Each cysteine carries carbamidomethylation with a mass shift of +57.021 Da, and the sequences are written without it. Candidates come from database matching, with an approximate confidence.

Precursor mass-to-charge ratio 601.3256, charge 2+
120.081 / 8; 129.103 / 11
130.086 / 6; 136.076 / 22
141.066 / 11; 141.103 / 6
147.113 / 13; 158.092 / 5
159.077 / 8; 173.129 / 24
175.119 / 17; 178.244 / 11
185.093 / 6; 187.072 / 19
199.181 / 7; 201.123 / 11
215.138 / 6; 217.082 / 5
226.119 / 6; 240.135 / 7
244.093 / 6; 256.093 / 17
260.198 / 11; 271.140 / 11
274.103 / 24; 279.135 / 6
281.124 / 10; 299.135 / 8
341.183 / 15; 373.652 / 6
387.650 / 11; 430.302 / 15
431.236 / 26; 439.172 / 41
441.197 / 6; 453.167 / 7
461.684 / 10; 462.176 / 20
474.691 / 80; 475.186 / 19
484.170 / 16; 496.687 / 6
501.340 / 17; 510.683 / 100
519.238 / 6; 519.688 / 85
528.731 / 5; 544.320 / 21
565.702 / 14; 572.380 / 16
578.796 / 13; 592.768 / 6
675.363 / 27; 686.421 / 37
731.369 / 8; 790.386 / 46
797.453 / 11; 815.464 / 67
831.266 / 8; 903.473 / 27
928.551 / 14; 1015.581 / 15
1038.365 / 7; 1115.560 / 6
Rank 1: ADSLENAAGLLK, 99%
PTMs: none | Theoretical neutral mass: 1200.6350 Da | Error: +1.4 ppm | Matched intensity: 26% | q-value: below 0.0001 | Neutral mass: 1200.637 Da | Residues the ladder does not order: A1-D2, G9-L10
Assignments: 129.103 -> y1-H2O, 130.086 -> y1-NH3, 147.113 -> y1, 159.077 -> a2, 187.072 -> b2, 256.093 -> b3-H2O, 260.198 -> y2, 274.103 -> b3, 430.302 -> y4, 501.340 -> y5, 572.380 -> y6, 686.421 -> y7, 797.453 -> y8-H2O, 815.464 -> y8, 928.551 -> y9, 1015.581 -> y10

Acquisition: Organism: Moorella thermoacetica ATCC 39073. Recorded for this sample: strain: ATCC 39073. For digestion, trypsin was used. The mass spectrometer used was Orbitrap Fusion Lumos, with HCD as the fragmentation method.